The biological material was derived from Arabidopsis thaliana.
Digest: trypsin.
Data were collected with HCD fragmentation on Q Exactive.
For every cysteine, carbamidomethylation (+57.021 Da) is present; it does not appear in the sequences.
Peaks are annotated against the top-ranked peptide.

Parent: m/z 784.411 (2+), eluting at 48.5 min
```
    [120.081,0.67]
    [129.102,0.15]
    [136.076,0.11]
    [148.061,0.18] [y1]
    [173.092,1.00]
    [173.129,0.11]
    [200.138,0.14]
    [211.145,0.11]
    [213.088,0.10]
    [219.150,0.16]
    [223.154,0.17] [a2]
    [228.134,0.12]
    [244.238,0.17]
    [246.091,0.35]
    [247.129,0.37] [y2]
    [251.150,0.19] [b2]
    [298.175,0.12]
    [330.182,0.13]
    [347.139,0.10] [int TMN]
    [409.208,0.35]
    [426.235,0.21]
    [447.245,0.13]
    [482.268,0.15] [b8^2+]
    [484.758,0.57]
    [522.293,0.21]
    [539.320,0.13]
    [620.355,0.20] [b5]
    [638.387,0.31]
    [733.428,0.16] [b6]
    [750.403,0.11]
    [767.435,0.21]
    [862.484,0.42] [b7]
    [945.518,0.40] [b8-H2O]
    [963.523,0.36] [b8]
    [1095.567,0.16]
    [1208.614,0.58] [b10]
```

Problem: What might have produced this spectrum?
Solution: HILQQLETMNIVE (confidence 0.99)

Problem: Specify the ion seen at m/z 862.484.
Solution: m/z 862.484: b7, the first 7 residues (HILQQLE), charge 1+.